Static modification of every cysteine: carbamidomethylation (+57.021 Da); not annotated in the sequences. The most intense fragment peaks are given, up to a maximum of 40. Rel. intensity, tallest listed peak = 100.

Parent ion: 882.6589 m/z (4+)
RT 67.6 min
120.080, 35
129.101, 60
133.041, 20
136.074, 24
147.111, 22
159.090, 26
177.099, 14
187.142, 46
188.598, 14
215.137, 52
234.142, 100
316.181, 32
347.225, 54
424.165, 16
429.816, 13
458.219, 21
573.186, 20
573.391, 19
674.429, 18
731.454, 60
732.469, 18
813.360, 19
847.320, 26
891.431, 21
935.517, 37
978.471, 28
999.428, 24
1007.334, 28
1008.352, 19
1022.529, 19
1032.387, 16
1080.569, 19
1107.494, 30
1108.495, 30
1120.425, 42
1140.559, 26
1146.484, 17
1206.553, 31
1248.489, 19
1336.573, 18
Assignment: KEAENCDCLQGFQVCHSLGGGTGSGM[+15.9949]GTLLISK [fairly high]
Molecular formula: C144H235N43O52S4 | Calculated monoisotopic mass: 3526.5949 Da | Precursor mass error: +3.3 ppm | Intensity explained: 63% | Bonds covered: 13 of 32 | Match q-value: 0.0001
Labelled peaks:
120.080, 35 immonium F
129.101, 60 y1-H2O+
133.041, 20 immonium C(cam)
136.074, 24 unknown
147.111, 22 y1+
159.090, 26 unknown
177.099, 14 unknown
187.142, 46 int(TL-CO)
188.598, 14 unknown
215.137, 52 int(TL)
234.142, 100 y2+
316.181, 32 unknown
347.225, 54 y3+
424.165, 16 b7++
429.816, 13 unknown
458.219, 21 b4+
573.186, 20 unknown
573.391, 19 y5+
674.429, 18 y6+
731.454, 60 y7+
732.469, 18 unknown
813.360, 19 unknown
847.320, 26 b7+
891.431, 21 unknown
935.517, 37 y9+
978.471, 28 unknown
999.428, 24 unknown
1007.334, 28 b8+
1008.352, 19 unknown
1022.529, 19 y10+
1032.387, 16 unknown
1080.569, 19 unknown
1107.494, 30 unknown
1108.495, 30 unknown
1120.425, 42 b9+
1140.559, 26 y23++
1146.484, 17 unknown
1206.553, 31 unknown
1248.489, 19 b10+
1336.573, 18 unknown

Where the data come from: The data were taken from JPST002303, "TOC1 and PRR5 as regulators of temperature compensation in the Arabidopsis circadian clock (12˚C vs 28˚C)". Sample: Arabidopsis thaliana. The digest was prepared with trypsin. Spectra were recorded on Orbitrap Exploris 480 using HCD fragmentation.